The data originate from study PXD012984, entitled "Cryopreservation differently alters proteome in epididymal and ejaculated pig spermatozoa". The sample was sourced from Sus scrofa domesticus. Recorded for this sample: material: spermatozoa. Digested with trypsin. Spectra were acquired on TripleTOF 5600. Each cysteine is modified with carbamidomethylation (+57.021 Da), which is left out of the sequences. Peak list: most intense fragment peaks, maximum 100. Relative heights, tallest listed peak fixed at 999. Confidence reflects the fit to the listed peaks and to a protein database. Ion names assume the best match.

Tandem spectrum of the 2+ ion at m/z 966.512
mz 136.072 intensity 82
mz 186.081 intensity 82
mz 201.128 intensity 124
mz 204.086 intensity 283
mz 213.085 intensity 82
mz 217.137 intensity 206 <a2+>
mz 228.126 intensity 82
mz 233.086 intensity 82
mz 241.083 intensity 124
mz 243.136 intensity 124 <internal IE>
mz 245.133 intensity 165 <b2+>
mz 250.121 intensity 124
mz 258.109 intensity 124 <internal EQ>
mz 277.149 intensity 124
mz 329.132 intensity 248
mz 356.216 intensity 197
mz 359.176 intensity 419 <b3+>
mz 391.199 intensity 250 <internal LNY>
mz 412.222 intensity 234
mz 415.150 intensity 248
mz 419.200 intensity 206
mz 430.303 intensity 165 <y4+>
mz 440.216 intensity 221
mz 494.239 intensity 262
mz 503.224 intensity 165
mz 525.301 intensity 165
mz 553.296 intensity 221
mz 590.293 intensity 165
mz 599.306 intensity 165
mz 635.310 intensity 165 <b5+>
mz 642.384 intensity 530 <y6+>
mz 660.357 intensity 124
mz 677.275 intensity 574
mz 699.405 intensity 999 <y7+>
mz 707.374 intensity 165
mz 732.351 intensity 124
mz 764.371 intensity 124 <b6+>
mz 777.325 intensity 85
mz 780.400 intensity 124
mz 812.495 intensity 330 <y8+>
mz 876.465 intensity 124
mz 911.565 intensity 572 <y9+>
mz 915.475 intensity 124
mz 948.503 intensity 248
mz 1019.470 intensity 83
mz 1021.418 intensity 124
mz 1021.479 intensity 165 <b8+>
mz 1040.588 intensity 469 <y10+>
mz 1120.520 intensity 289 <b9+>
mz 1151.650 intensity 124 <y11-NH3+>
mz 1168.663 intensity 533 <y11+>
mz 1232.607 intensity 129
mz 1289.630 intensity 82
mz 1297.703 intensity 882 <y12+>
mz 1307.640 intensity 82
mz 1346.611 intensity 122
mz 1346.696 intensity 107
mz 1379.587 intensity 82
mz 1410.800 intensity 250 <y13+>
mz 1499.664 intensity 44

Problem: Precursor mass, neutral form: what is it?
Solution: Computed: 1931.009 Da. Method: (m/z − 1.00728) × 2.

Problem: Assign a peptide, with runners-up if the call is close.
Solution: MLNYIEQEVIGPDGLIK
How sure: 99%
Other contenders: none in contention

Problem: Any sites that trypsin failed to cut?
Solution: Zero missed sites.

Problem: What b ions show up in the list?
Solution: b2, b3, b5, b6, b8 and b9.

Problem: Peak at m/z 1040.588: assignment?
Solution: Peak m/z 1040.588 -> y10+: the last 10 residues (EVIGPDGLIK), charge 1+.